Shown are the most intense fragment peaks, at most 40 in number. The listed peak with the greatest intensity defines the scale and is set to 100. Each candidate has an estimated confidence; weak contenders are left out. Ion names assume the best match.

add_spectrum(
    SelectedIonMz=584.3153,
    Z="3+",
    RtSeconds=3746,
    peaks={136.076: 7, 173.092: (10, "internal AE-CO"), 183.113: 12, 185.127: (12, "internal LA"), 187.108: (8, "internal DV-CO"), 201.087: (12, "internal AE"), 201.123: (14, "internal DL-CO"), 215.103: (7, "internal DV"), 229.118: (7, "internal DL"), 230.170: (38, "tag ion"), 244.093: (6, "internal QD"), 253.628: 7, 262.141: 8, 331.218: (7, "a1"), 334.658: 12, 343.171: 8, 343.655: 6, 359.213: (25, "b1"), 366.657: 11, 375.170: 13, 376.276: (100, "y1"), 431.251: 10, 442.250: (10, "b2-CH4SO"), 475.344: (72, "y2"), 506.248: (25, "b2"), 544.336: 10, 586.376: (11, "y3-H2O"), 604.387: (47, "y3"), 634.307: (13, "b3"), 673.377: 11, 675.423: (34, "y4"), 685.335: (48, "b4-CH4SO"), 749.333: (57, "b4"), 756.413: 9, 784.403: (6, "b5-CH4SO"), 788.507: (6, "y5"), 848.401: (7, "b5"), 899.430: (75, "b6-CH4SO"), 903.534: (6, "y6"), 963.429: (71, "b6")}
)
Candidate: (tmt)-EM(ox)QDVDLAEVK(tmt)
Probability correct: 99%
PTMs: a TMT 6/10/11-plex tag on the N-terminus, oxidation on M2 and a TMT 6/10/11-plex tag on K11 | Theoretical neutral mass: 1749.9224 Da | Share of listed intensity explained: 86% | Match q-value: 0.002 | Protein: Protein NDRG1 (NDRG1, Q92597) | Location: 4-14 | Observed mass: 1749.924 Da

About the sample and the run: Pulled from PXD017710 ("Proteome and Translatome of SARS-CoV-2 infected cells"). organism=Homo sapiens. Experimental condition: run type: fraction series; material: cells; fraction: 2. The digesting enzyme was trypsin. Instrument: Q Exactive HF, HCD.